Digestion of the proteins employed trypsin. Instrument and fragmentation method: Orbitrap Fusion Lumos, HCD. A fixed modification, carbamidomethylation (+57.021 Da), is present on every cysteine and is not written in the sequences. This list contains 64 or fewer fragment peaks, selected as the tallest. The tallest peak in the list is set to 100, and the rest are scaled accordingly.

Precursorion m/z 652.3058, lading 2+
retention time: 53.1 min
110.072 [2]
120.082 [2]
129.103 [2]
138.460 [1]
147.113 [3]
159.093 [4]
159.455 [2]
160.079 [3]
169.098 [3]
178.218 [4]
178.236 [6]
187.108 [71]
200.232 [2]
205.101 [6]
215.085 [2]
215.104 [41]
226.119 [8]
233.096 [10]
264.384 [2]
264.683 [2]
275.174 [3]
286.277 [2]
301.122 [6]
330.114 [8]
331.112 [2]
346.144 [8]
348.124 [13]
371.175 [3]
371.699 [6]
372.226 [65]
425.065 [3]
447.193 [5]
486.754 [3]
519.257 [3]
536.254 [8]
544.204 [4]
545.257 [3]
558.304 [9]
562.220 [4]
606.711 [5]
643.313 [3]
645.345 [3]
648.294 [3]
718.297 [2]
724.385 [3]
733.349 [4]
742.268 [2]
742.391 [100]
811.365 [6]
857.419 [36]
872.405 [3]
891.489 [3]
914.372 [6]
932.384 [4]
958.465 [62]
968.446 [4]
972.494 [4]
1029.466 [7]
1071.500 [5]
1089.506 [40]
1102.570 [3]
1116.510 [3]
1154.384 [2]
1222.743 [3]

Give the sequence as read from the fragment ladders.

Precursor m/z 652.3058, charge 2+, neutral mass 1302.597 Da.

y ladder, starting at 19.018 for water plus a proton, read from the C-terminus:
y1 147.113: +128.095 = K
y2 275.174: +128.061 = Q
y3 372.226: +97.052 = P
y4 558.304: +186.078 = W
y6 742.391: +184.087 = perhaps P + S (order unknown)
y7 857.419: +115.028 = D
y8 958.465: +101.046 = T
y9 1089.506: +131.041 = M
Remainder from the last y ion to MH+: 214.10 = perhaps D + V (order unknown)

Starting from a proton (1.007), the b series reads from the N-terminus:
b2 215.104: +214.097 = perhaps D + V (order unknown)
b3 346.144: +131.040 = M
b4 447.193: +101.049 = T
b5 562.220: +115.027 = D
b ion 932.384: +370.164 = a gap that this step does not resolve
Going from the last b ion to the whole peptide (MH+ minus water): 353.21 = a gap that this step does not resolve

Partial sequence: <gap 214.097>MTD<gap 184.087>WPQK.

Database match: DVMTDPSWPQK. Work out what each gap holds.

DV weighs 214.095, for the gap of 214.097.
PS weighs 184.085, for the gap of 184.087.
Peptide mass: 1302.591 Da (calculated).

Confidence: 99%
Peak labels:
- 129.103: y1-H2O
- 147.113: y1
- 159.093: immonium W
- 187.108: a2
- 205.101: int(MT-CO)
- 215.085: int(MT-H2O)
- 215.104: b2
- 226.119: int(PQ)
- 233.096: int(MT)
- 275.174: y2
- 330.114: int(MTD-H2O)
- 346.144: b3
- 348.124: int(MTD)
- 371.175: int(PSW)
- 371.699: y6^2
- 372.226: y3
- 447.193: b4
- 536.254: y9-H2O^2
- 544.204: b5-H2O
- 545.257: y9^2
- 558.304: y4
- 562.220: b5
- 724.385: y6-H2O
- 742.391: y6
- 857.419: y7
- 914.372: b8-H2O
- 932.384: b8
- 958.465: y8
- 1071.500: y9-H2O
- 1089.506: y9